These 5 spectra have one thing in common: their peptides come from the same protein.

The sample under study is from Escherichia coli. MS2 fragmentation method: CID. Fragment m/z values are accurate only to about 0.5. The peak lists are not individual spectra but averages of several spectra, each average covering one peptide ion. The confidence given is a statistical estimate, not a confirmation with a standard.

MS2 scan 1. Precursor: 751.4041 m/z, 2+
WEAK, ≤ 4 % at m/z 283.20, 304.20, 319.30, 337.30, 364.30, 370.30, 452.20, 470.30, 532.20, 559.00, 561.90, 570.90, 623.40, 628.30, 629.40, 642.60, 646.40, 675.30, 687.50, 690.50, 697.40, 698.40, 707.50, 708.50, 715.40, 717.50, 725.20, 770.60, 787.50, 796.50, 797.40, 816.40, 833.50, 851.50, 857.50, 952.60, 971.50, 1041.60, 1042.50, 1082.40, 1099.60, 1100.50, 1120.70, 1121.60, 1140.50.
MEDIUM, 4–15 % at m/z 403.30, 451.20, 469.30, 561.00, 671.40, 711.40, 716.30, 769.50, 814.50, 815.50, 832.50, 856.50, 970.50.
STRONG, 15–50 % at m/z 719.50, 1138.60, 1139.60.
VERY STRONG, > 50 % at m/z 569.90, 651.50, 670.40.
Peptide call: SLYPANSVPAVVER 99%
Labelled peaks:
304.20,y2
403.30,y3
670.40,y6
769.50,y7
856.50,y8
970.50,y9
1041.60,y10
1138.60,y11
569.90,y11²⁺
651.50,y12²⁺
532.20,b5
646.40,b6
832.50,b8
1099.60,b11
1121.60,y11-NH3
561.00,y11-H2O²⁺
715.40,b7-H2O
716.30,b7-NH3
814.50,b8-H2O
815.50,b8-NH3
671.40,y6 13C
770.60,y7 13C
816.40,b8-NH3 13C
833.50,b8 13C
857.50,y8 13C
971.50,y9 13C
1042.50,y10 13C
1100.50,b11 13C
1139.60,y11 13C

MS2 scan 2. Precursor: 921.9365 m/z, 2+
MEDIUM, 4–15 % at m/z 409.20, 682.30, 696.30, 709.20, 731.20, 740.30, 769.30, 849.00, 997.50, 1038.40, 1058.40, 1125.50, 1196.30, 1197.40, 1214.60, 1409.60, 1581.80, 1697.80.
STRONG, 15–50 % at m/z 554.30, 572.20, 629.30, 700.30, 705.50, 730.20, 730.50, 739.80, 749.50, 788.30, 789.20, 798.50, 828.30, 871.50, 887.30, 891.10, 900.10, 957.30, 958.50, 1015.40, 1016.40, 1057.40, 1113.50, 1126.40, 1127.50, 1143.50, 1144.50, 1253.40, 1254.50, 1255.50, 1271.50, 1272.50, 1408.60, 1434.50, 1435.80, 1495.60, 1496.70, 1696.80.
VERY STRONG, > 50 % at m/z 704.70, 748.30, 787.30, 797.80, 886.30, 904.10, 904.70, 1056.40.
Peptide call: TFVSHQQEVGTGYFDK 99%
Labelled peaks:
409.20,y3
629.30,y5
730.20,y6
787.30,y7
886.30,y8
1015.40,y9
1143.50,y10
1271.50,y11
1408.60,y12
704.70,y12²⁺
1495.60,y13
748.30,y13²⁺
797.80,y14²⁺
871.50,y15²⁺
700.30,b6
828.30,b7
957.30,b8
1056.40,b9
1113.50,b10
1214.60,b11
1434.50,b13
1581.80,b14
1696.80,b15
849.00,b15²⁺
769.30,y7-H2O
1125.50,y10-H2O
1126.40,y10-NH3
682.30,b6-H2O
1038.40,b9-H2O
554.30,b5-H2O or y4-H2O
572.20,y4 or b5
1254.50,b12-NH3 or y11-NH3
788.30,y7 13C
887.30,y8 13C
1016.40,y9 13C
1057.40,b9 13C
1127.50,y10-NH3 13C
1144.50,y10 13C
1272.50,y11 13C
1409.60,y12 13C
1496.70,y13 13C
1697.80,b15 13C

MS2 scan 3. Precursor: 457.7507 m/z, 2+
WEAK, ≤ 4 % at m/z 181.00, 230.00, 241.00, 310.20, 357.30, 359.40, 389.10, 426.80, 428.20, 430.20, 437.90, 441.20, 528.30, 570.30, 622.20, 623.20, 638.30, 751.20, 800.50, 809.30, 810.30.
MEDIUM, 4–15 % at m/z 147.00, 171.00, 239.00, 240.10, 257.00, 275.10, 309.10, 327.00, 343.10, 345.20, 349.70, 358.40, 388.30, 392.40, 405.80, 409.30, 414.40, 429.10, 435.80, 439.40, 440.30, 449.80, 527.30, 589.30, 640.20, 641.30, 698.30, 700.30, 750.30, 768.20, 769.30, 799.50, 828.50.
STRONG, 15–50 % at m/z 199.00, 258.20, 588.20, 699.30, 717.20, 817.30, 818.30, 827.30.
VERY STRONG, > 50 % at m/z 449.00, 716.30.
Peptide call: PTQEAIQK 99%
Labelled peaks:
147.00,y1
275.10,y2
388.30,y3
230.00,y4²⁺
588.20,y5
716.30,y6
817.30,y7
409.30,y7²⁺
199.00,b2
327.00,b3
640.20,b6
768.20,b7
257.00,y2-H2O
570.30,y5-H2O
698.30,y6-H2O
699.30,y6-NH3
349.70,y6-H2O²⁺
181.00,b2-H2O
309.10,b3-H2O
622.20,b6-H2O
750.30,b7-H2O
171.00,a2
449.00,p-H2O²⁺
389.10,y3 13C
589.30,y5 13C
641.30,b6 13C
700.30,y6-NH3 13C
717.20,y6 13C
769.30,b7 13C
818.30,y7 13C

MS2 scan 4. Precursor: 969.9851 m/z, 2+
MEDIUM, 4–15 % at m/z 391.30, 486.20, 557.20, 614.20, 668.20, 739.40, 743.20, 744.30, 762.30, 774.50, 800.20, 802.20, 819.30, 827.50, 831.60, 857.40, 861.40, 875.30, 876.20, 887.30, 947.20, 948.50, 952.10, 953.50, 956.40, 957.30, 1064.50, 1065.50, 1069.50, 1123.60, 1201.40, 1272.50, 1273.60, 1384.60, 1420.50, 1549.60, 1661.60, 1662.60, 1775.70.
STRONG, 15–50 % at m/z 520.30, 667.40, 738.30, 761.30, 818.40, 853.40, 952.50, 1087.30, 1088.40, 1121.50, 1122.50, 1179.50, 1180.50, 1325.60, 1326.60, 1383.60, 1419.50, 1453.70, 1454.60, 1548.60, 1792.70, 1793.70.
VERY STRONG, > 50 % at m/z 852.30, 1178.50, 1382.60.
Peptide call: VADAEAGFGGVLNAFELMK 99%
Labelled peaks:
520.30,y4
667.40,y5
738.30,y6
852.30,y7
1064.50,y9
1121.50,y10
1178.50,y11
1325.60,y12
1382.60,y13
1453.70,y14
827.50,y16²⁺
486.20,b5
557.20,b6
614.20,b7
761.30,b8
875.30,b10
1087.30,b12
1201.40,b13
1272.50,b14
1419.50,b15
1548.60,b16
1661.60,b17
1792.70,b18
743.20,b8-H2O
800.20,b9-H2O
956.40,b11-H2O
1069.50,b12-H2O
1775.70,b18-NH3
818.40,b9 or y16-H2O²⁺
739.40,y6 13C
744.30,b8-H2O 13C
762.30,b8 13C
853.40,y7 13C
1065.50,y9 13C
1088.40,b12 13C
1122.50,y10 13C
1179.50,y11 13C
1273.60,b14 13C
1326.60,y12 13C
1383.60,y13 13C
1420.50,b15 13C
1454.60,y14 13C
1549.60,b16 13C
1662.60,b17 13C
1793.70,b18 13C

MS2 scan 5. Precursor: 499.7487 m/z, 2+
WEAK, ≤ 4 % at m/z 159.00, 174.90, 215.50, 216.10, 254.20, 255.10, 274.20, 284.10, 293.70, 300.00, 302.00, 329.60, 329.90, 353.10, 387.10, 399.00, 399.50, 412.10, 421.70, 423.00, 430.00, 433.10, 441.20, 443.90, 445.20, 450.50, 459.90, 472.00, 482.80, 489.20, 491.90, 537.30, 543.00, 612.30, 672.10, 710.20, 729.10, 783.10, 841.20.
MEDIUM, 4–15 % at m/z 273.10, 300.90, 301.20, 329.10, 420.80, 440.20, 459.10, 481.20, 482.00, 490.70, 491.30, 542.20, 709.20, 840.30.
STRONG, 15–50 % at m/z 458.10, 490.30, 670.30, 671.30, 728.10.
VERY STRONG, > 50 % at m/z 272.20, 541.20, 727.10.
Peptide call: SAGIEPGDPR 99%
Labelled peaks:
174.90,y1
272.20,y2
541.20,y5
670.30,y6
840.30,y8
420.80,y8²⁺
216.10,b3
329.10,b4
458.10,b5
727.10,b8
254.20,y2-H2O
440.20,b5-H2O
709.20,b8-H2O
301.20,a4
490.30,p-H2O²⁺
441.20,b5-H2O 13C
459.10,b5 13C
542.20,y5 13C
671.30,y6 13C
710.20,b8-H2O 13C
728.10,b8 13C
841.20,y8 13C

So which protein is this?
Isocitrate lyase (aceA, P0A9G6).

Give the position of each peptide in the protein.
SLYPANSVPAVVER (110-123), SAGIEPGDPR (137-146), VADAEAGFGGVLNAFELMK (155-173), PTQEAIQK (205-212), TFVSHQQEVGTGYFDK (395-410).

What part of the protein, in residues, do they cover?
Sequence coverage: 67/434 residues, 15%.